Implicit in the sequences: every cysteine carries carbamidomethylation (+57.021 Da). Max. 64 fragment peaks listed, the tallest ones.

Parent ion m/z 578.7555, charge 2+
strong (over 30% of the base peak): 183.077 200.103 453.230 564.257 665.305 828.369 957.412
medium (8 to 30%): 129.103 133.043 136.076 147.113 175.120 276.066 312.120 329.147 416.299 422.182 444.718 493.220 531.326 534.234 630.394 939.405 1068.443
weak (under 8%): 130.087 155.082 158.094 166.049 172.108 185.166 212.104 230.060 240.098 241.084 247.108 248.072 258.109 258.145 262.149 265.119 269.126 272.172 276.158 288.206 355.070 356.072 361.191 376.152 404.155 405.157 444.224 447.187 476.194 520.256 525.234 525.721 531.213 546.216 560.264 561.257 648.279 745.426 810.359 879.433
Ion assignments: 957.412 y8, 200.103 b2, 828.369 y7, 665.305 y6, 183.077 b2-17, 564.257 y5, 493.220 y4, 329.147 b3, 175.120 y1, 136.076 immonium Y, 939.405 y8-18, 1068.443 y9-17, 133.043 immonium C(cam), 422.182 y3, 312.120 b3-17, 534.234 y9-18^2, 265.119 int YT, 262.149 y2, 258.109 int QE, 405.157 y3-17, 172.108 a2, 810.359 y7-18, 240.098 int QE-18, 648.279 y6-17, 230.060 int CS-18, 247.108 int YT-18, 248.072 int CS, 476.194 y4-17, 158.094 y1-17
Assignment: AQEYTAACSR - 0.99
Modified residues: only the fixed ones; Elemental formula: C46H73N15O18S; Monoisotopic mass: 1155.4979 Da; Mass error: -1.2 ppm; From protein: Vacuolar protein sorting-associated protein 28 homolog (A0A8R2M4U0); Location: 51-60; Taxon: Bombyx mori

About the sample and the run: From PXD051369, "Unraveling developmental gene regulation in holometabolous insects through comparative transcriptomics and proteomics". Species sampled: Bombyx mori. Experimental condition: material: whole animal; time: pupa, day 3 post-pupation; stage: pupa. The protease here was trypsin. Setup: Orbitrap Exploris 480, HCD.